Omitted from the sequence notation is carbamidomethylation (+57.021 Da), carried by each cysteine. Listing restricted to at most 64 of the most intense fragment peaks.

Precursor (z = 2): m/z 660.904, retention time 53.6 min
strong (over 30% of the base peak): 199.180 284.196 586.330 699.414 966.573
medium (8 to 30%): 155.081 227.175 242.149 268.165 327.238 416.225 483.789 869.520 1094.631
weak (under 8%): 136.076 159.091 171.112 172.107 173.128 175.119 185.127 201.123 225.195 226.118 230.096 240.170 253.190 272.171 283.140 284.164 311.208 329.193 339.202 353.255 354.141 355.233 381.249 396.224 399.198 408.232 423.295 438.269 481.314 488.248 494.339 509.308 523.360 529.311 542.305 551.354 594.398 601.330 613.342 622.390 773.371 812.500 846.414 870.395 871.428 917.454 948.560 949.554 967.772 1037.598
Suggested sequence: LLGAPGILGLPGSR, confident, 99%
Formula: C60H105N17O16
Calculated monoisotopic mass: 1319.7925 Da
Share of listed intensity explained: 85%
From protein: Collagen alpha-2(I) chain (Col1a2, Q01149)
Location: 872-885
Measured neutral mass: 1319.793 Da
Order not fixed by the main ion series: P11-S13
Peak labels:
175.119: y1
416.225: y4
529.311: y5
586.330: y6
699.414: y7
812.500: y8
869.520: y9
966.573: y10
483.789: y10^2
1094.631: y12
227.175: b2
284.196: b3
355.233: b4
509.308: b6
622.390: b7
399.198: y4-NH3
948.560: y10-H2O
949.554: y10-NH3
199.180: a2
327.238: a4
481.314: a6
594.398: a7
155.081: internal-PG
171.112: internal-LG
226.118: internal-GAP
242.149: internal-LGA
268.165: internal-PGI
283.140: internal-GAPG
339.202: internal-LGAP
381.249: internal-PGIL
438.269: internal-PGILG
551.354: internal-PGILGL

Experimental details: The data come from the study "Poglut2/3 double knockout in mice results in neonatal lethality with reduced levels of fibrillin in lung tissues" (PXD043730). Sampled organism(s): Mus musculus. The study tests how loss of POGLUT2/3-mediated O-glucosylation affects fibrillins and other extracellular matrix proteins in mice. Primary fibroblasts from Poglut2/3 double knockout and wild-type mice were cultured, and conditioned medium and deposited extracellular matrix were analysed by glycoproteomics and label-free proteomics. The digesting enzyme was trypsin. Fragment spectra were generated by HCD and measured on Q Exactive.